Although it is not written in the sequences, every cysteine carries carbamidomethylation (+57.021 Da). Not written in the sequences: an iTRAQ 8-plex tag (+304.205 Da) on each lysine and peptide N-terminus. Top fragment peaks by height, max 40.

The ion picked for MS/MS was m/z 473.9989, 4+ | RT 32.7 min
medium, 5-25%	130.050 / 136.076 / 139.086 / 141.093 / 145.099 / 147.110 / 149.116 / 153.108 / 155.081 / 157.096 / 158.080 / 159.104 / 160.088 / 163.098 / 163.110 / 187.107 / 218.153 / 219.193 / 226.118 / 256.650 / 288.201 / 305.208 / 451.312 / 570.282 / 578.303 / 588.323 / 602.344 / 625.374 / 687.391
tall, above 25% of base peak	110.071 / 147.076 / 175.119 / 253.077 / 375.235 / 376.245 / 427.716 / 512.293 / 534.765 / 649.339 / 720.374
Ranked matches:
1. APEHDVDAELHSIR	99%
Precursor error: -1.6 ppm | Cleavages seen: 10 of 13 | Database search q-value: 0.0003 | From protein: Putative facilitated trehalose transporter Tret1-like isoform X2 (C7M84_020561, A0A3R7LSB4) | Position in protein: 156-169 | Species: Penaeus vannamei
Ion assignments:
110.071 imm H
175.119 y1
256.650 y4 2+
288.201 y2
375.235 y3
376.245 b1
427.716 b5 2+
512.293 y4
534.765 b7 2+
570.282 b8 2+
602.344 b3
625.374 y5

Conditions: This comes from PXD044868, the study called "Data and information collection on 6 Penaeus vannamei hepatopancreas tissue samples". Sample origin: Penaeus vannamei. Conditions of this sample: material: hepatopancreas; treatment: white spot syndrome virus infection; time: 12 h post infection. For digestion, trypsin was used. Tandem mass spectra were obtained on Q Exactive HF.